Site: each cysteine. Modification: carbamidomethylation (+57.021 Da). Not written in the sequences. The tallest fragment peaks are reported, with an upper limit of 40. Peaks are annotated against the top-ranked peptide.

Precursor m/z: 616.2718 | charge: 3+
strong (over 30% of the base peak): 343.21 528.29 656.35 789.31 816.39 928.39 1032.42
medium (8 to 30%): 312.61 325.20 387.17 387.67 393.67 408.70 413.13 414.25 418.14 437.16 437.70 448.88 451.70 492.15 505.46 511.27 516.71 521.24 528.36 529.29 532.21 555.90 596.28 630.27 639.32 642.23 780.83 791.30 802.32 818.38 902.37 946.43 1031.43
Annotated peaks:
y3 +PAR: 343.21
y4 +A: 414.25
y5 +N: 528.29
y6 +Q: 656.35
y7 +C: 816.39
y7^2: 408.70
b5: 642.23
b6 +F: 789.31
b7 +L: 902.37
b7^2: 451.70
b8 +E: 1031.43
y5-NH3: 511.27
y6-NH3: 639.32
y8-NH3: 928.39
y9-NH3^2: 521.24
b5-H2O^2: 312.61
int. CHD: 413.13
int. ECQ: 418.14
Leading candidate: TQCHDFLECQNAPAR - 99%
Modifications: only the fixed ones
Formula: C75H115N25O26S2
Calculated monoisotopic mass: 1845.7887 Da
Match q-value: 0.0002
Measured neutral mass: 1845.794 Da
Order not shown by the fragments: T1-D5, P13-R15

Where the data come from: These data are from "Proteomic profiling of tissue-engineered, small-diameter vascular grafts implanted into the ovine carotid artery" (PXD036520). In terms of species, the sample is from Ovis aries. Digestion of the proteins employed trypsin. Spectrometer: timsTOF Pro.